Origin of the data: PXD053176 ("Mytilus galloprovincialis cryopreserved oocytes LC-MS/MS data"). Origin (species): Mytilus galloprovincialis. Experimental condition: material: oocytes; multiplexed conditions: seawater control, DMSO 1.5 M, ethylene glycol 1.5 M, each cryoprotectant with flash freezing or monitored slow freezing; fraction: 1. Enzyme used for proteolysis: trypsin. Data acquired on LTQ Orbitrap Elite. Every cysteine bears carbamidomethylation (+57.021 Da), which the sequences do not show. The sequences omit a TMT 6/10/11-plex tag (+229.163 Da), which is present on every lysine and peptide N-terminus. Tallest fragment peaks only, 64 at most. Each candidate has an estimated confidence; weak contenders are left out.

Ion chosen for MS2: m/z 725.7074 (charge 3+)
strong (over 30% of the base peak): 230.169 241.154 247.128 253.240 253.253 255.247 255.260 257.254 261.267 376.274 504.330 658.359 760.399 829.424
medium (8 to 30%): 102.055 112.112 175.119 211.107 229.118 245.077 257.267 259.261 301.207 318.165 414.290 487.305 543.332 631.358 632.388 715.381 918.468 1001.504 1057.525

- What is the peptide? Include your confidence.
  AIEDGNLDEVEEQQK (almost certain, 99%)

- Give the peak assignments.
  imm. E = 102.055 | whole tag = 230.169 | b1 = 301.207 | y1 = 376.274 | b2 = 414.290 | y2-NH3 = 487.305 | y2 = 504.330 | b3 = 543.332 | y3 = 632.388 | b4 = 658.359 | b5 = 715.381 | b6 = 829.424 | b8 = 1057.525

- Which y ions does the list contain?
  y1, y2 and y3.

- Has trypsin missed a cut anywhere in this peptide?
  No site was missed.